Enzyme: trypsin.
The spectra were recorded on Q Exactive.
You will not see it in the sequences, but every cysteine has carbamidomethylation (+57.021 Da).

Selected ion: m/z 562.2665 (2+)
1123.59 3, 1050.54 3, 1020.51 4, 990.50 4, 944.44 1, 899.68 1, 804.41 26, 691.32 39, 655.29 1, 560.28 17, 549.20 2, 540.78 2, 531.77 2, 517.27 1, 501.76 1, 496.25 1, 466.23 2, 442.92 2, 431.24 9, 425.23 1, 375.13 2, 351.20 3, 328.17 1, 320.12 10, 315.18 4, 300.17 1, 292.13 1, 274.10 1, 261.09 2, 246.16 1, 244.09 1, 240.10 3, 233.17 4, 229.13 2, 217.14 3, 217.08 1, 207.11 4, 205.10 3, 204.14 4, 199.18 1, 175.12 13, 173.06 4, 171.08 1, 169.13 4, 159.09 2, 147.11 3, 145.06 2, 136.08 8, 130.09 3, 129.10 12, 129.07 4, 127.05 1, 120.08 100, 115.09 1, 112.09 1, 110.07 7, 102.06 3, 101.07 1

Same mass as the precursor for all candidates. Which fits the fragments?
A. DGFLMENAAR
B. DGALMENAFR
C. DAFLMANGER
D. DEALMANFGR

(A)

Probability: 99%
Fragment annotation:
m/z 175.12: y1
m/z 246.16: y2
m/z 431.24: y4
m/z 560.28: y5
m/z 691.32: y6
m/z 804.41: y7
m/z 173.06: b2
m/z 320.12: b3
m/z 229.13: y2-NH3
m/z 300.17: y3-NH3
m/z 145.06: a2
m/z 292.13: a3
m/z 244.09: int. EN
m/z 261.09: int. ME
m/z 375.13: int. MEN
m/z 102.06: Imm-E
m/z 112.09: Imm-R-NH3
m/z 120.08: Imm-F